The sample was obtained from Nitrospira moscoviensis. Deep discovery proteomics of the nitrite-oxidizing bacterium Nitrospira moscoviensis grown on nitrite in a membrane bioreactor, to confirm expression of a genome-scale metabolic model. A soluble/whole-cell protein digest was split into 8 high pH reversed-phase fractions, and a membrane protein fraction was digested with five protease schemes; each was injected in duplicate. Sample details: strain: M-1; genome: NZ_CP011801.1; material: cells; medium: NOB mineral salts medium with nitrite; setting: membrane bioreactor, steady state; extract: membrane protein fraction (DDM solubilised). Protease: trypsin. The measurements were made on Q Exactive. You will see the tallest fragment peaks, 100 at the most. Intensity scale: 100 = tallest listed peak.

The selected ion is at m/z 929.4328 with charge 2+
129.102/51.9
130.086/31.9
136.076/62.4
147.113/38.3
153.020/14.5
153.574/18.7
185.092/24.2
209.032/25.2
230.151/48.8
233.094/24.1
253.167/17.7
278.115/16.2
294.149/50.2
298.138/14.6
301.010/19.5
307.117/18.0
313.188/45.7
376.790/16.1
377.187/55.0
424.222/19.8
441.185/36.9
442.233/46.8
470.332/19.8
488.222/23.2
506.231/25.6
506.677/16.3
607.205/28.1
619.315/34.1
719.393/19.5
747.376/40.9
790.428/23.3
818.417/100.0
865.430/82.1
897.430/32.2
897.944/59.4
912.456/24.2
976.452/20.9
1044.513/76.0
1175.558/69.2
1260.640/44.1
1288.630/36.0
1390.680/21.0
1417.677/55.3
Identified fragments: 147.113 y1 +K; 294.149 y2 +M[Oxidation]; 441.185 y3 +M[Oxidation]; 747.376 b6; 818.417 b7 +A; 1044.513 b9 +PE; 1175.558 b10 +M; 1288.630 b11 +I; 1417.677 b12 +E; 129.102 y1-H2O; 130.086 y1-NH3; 230.151 y2-CH4SO; 377.187 y3-CH4SO; 506.231 y4-CH4SO; 619.315 y5-CH4SO; 976.452 y8-CH4SO; 253.167 b2-NH3; 1260.640 a11; 897.430 precursor-CH4SO²⁺; 298.138 internal APE; 136.076 imm(Y)
Candidate peptides:
#1 LREQGYAPEMIEM[Oxidation]M[Oxidation]K | high, 99%
Molecular formula: C78H128N20O26S3
Theoretical neutral mass: 1856.8471 Da
Matched intensity: 61%
Bonds covered: 8 of 14
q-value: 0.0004
Order not fixed by the main ion series: L1-Y6, P8-E9